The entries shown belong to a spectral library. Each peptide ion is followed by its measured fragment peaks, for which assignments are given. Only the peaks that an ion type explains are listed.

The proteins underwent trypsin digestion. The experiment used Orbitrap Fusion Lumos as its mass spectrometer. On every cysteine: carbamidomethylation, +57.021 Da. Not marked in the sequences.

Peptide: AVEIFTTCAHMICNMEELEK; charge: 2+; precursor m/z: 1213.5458
-----
> (300.155, 100) b3
> (171.113, 54) b2
> (1433.618, 36) y11
> (1052.433, 33) y8
> (143.118, 31) a2
> (413.239, 25) b4
> (1165.519, 23) y9
> (2013.853, 21) y16
> (258.144, 21) y2-H2O
> (1261.567, 21) b11
> (389.238, 19) y3
> (1296.553, 18) y10
> (276.156, 17) y2
> (518.281, 15) y4
> (147.113, 15) y1
> (1374.654, 15) b12
> (1130.536, 15) b10
> (243.133, 11) internal EI
> (129.102, 10) y1-H2O
> (2255.985, 10) y18
> (892.412, 10) y7
> (385.245, 9) a4
> (647.323, 9) y5
> (1504.663, 9) y12
> (560.307, 9) b5
> (215.138, 8) internal EI-CO
> (1867.776, 8) y15+i
> (832.852, 7) y13(2+)
> (500.270, 7) y4-H2O
> (933.888, 6) y15(2+)
> (1866.788, 6) y15
> (130.085, 5) y1-NH3
-----
Confidence in the match: 0.99

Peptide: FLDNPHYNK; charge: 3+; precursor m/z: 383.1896
-----
> (120.081, 100) immonium F
> (658.328, 16) y5
> (235.119, 14) internal PH
> (561.276, 12) y4
> (424.218, 10) y3
> (233.165, 10) a2
> (129.102, 10) y1-H2O
> (887.401, 5) b7
> (147.113, 5) y1
> (110.071, 5) immonium H
> (261.157, 5) b2
> (301.130, 5) internal HY
> (229.116, 4) internal LD
> (130.086, 4) y1-NH3
> (230.077, 4) internal DN
> (464.189, 4) internal DNPH
> (201.123, 4) internal LD-CO
> (207.124, 3) internal PH-CO
> (273.135, 3) internal HY-CO
> (136.075, 3) immonium Y
> (202.082, 3) internal DN-CO
> (398.183, 2) internal PHY
> (512.227, 2) internal NPHY
> (641.308, 2) y5-NH3
> (244.131, 1) y2-NH3
> (343.159, 1) internal LDN
-----
Confidence in the match: 0.99

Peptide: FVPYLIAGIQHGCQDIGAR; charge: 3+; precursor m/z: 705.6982
-----
> (1382.657, 100) y13
> (1608.825, 83) y15
> (261.123, 75) internal PY
> (233.128, 67) internal PY-CO
> (1311.619, 63) y12
> (1013.455, 56) y9
> (374.207, 53) internal PYL
> (219.149, 50) a2
> (1495.742, 47) y14
> (1868.942, 45) y17
> (1771.888, 44) y16
> (876.398, 42) y8
> (120.081, 41) immonium F
> (1141.515, 30) y10
> (416.260, 29) y4
> (1124.491, 27) y10-NH3
> (247.144, 11) b2
> (1254.597, 10) y11
> (277.154, 9) internal YL
> (1365.634, 9) y13-NH3
> (136.076, 9) immonium Y
> (242.150, 9) internal IQ
> (487.291, 9) internal PYLI
> (615.350, 8) internal PYLIAG
> (1591.810, 8) y15-NH3
> (355.234, 8) internal LIAG
> (819.375, 7) y7
> (1478.716, 7) y14-NH3
> (175.119, 7) y1
> (562.257, 6) y10-H2O(2+)
> (303.176, 6) y3
> (249.159, 6) internal YL-CO
> (185.128, 5) internal IA
-----
Confidence in the match: 0.99

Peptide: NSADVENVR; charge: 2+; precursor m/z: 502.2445
-----
> (731.367, 100) y6
> (802.404, 85) y7
> (616.340, 72) y5
> (517.272, 56) y4
> (202.082, 34) b2
> (174.087, 32) a2
> (175.119, 29) y1
> (388.229, 18) y3
> (889.432, 14) y8
> (256.092, 12) b3-NH3
> (273.119, 12) b3
> (131.081, 9) internal SA-CO
> (274.103, 7) internal SAD
> (159.076, 6) internal SA
> (184.071, 6) b2-H2O
> (215.102, 6) internal DV
> (255.108, 6) b3-H2O
> (102.054, 5) immonium E
> (371.119, 5) b4-NH3
> (274.186, 5) y2
> (158.091, 5) y1-NH3
> (371.204, 5) y3-NH3
> (713.354, 4) y6-H2O
> (185.055, 4) b2-NH3
> (388.146, 4) b4
> (871.422, 4) y8-H2O
> (499.264, 4) y4-H2O
> (187.107, 4) internal DV-CO
> (141.066, 4) internal SA-H2O
-----
Confidence in the match: 0.99